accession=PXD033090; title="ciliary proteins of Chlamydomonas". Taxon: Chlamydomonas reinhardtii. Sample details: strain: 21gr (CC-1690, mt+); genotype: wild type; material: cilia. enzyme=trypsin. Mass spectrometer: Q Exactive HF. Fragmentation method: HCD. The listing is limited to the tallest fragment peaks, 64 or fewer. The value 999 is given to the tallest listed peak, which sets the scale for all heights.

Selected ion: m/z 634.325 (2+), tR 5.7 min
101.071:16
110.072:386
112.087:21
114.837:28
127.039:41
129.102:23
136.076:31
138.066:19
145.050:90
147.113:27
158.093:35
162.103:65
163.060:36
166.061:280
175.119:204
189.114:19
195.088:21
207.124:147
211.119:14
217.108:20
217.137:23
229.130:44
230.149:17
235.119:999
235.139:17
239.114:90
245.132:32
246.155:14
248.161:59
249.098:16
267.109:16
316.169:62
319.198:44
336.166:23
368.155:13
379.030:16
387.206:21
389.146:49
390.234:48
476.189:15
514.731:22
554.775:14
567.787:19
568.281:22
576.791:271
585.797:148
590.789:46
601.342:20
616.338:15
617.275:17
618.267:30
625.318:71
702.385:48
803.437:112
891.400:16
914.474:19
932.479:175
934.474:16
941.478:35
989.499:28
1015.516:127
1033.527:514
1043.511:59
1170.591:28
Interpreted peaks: 175.119 is y1, 601.342 is y5, 702.385 is y6, 803.437 is y7, 932.479 is y8, 1033.527 is y9, 1170.591 is y10, 585.797 is y10^2+, 235.119 is b2, 336.166 is b3, 158.093 is y1-NH3, 914.474 is y8-H2O, 1015.516 is y9-H2O, 576.791 is y10-H2O^2+, 217.108 is b2-H2O, 891.400 is b8-H2O, 207.124 is a2, 625.318 is prec-H2O^2+, 211.119 is int HT-CO, 239.114 is int HT, 368.155 is int HTE, 101.071 is immonium Q, 110.072 is immonium H, 112.087 is immonium R-NH3
Peptide: PHTETTNQALR 98%
Mods: none; Elemental formula: C52H86N18O19; Theoretical neutral mass: 1266.6317 Da; Matched intensity: 70%; Source protein: Uncharacterized protein (CHLRE_02g144450v5, A8J0T8); Location: 125-135; Organism: Chlamydomonas reinhardtii; Precursor neutral mass: 1266.635 Da; Residues whose order the peaks leave open: N7-L10